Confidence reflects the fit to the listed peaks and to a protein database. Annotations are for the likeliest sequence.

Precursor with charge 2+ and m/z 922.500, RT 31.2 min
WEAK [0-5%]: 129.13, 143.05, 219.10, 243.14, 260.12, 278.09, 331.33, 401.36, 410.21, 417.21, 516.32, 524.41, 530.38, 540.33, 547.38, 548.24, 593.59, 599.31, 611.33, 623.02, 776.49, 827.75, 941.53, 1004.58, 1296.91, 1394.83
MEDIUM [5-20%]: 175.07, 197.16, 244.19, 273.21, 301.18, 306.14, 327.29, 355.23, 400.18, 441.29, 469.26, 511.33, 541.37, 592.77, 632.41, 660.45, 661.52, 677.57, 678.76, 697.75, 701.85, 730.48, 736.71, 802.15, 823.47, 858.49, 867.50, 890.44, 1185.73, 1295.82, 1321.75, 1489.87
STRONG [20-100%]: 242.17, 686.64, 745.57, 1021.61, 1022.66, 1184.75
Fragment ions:
y1 +R 175.07
y8 730.48
y9 +H 867.50
y11 +PG 1021.61
y11^2+ 511.33
y12 +Y 1184.75
y12^2+ 592.77
y13 +H 1321.75
y13^2+ 661.52
y15 +PA 1489.87
y15^2+ 745.57
y16^2+ +I 802.15
b2 +AA 143.05
b3 +V 242.17
b4 +I 355.23
b7 +PAH 660.45
b8 +Y 823.47
y6-17 599.31
y11-17 1004.58
a7 632.41
y11 13C 1022.66
y12 13C 1185.73
Possible peptides:
1. AAVIPAHYPGHGGATVVAR | 0.99
PTMs: none
Elemental formula: C83H130N26O22
Calculated monoisotopic mass: 1842.9853 Da
Cleavages seen: 9 of 18
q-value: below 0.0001
From protein: Beta-lactamase-like protein (MSMEI_3296, I7GB43)
Protein positions: 271-289
Protein's organism: Mycolicibacterium smegmatis

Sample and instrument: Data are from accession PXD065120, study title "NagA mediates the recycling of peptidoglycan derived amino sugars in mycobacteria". Species: Mycolicibacterium smegmatis. The sample: material: whole cells; medium: Middlebrook 7H9; time: mid-exponential phase (OD600 0.8); genotype: wild type. The peptides result from digestion with trypsin. Instrument for these spectra: Orbitrap Fusion. Fragments were measured at unit resolution, so match them within 0.5 m/z.